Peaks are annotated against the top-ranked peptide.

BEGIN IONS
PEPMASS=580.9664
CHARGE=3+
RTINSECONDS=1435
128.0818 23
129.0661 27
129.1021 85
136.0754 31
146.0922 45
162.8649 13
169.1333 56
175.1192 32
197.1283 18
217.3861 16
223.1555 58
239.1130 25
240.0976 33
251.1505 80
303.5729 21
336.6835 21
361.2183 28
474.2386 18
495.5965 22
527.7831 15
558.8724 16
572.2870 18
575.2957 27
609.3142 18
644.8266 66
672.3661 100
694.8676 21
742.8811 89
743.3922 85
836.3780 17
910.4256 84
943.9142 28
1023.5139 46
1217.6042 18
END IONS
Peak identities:
- 175.12: y1
- 239.11: b2-18
- 240.10: b2-17
- 336.68: y6(2+)
- 361.22: y3
- 495.60: y15(3+)
- 572.29: y11-17(2+)
- 575.30: precursor-17(3+)
- 609.31: y12(2+)
- 644.83: y13(2+)
- 672.37: y6
- 742.88: y15(2+)
- 836.38: b9-18
- 1217.60: y12
Matches:
#1 QQPVAGSADSKPVDVSR, 90%
Mods: none
Monoisotopic mass: 1739.8802 Da
Error: -1.6 ppm
Share of listed intensity explained: 39%
Bonds covered: 6 of 16
Source protein: Aminoacyl tRNA synthetase complex interacting multifunctional protein 1 (AIMP1, Q3ZBX5)
Protein positions: 148-164
Taxon: Bos taurus

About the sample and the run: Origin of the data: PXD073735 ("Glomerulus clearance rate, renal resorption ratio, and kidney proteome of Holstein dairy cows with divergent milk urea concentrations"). Species: Bos taurus. For digestion, trypsin was used. Mass spectrometer: Q Exactive HF.